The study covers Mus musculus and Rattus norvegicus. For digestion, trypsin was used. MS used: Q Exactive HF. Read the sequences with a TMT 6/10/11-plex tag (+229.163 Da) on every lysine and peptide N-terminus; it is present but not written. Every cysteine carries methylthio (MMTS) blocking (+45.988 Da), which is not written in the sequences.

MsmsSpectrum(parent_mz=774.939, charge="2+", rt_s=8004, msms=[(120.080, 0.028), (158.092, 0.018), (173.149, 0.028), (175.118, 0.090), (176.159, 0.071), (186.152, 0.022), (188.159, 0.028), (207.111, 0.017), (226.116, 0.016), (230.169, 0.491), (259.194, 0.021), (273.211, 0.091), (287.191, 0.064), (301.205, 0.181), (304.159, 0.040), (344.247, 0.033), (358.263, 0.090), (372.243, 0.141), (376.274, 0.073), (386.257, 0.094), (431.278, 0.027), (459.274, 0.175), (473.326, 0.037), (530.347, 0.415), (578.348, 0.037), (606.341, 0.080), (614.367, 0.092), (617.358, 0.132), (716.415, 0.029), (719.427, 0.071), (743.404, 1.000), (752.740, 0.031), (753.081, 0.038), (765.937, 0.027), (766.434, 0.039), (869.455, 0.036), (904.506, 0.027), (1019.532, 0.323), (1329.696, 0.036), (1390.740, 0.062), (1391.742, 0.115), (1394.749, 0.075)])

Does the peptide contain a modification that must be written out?
No reportable modification.

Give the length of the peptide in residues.
Length: 11 residues.

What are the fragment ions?
y1+ +K at 376.274, y2+ +P at 473.326, y3+ +G at 530.347, y5+ +AD at 716.415, b1+ +A at 301.205, b2+ +A at 372.243, b3+ +S at 459.274, b4+ +F at 606.341, b5+ +L at 719.427, b7+ +NA at 904.506, b8+ +D at 1019.532, y1-H2O+ at 358.263, a1+ at 273.211, a2+ at 344.247, a3+ at 431.278, a4+ at 578.348, parent-H2O++ at 765.937, parent-NH3++ at 766.434, imm F at 120.080, tag ion at 230.169

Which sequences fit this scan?
* AASFLNADGPK (0.99)

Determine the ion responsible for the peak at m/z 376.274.
The peak at m/z 376.274 is the ion y1+, which here means the last residue (K), charge 1+.

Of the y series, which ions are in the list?
y1, y2, y3 and y5.